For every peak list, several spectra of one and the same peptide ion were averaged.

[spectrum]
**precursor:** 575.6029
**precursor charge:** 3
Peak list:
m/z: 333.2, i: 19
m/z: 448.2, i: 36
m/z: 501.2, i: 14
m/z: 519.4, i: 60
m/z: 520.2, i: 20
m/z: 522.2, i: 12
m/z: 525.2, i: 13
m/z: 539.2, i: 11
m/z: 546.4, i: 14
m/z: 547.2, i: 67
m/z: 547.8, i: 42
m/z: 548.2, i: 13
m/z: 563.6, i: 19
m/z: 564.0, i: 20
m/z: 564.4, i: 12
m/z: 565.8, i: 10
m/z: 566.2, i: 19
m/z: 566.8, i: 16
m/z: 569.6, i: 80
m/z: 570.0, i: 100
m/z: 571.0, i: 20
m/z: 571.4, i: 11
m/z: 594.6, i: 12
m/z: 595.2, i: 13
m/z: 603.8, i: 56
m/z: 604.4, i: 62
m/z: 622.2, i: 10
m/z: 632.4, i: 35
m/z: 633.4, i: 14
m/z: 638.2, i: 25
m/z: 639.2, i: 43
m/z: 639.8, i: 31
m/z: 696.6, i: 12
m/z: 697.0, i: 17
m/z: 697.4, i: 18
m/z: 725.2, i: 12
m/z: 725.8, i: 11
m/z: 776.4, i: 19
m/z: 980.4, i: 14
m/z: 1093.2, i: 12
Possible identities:
1) TLC[Carbamidomethyl]M[Oxidation]NSEQILADGTR (90%)
Modifications: carbamidomethylation on C3 and oxidation on M4; Formula: C68H117N21O27S2; Stretches of unproven order: T1-M4, N5-Q8, T14-R15
Peak labels: {"333.2": "y3", "448.2": "y4", "519.4": "y5", "522.2": "b4", "547.2": "b9++", "570.0": "parent-H2O+++", "603.8": "b10++", "632.4": "y6", "633.4": "y6 isotope", "639.2": "b11++", "697.0": "b12++", "725.2": "b13++", "980.4": "b8"}

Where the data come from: Organism: Danio rerio. Fragmentation was done with CID. The fragment scans are low resolution (about ±0.5 m/z).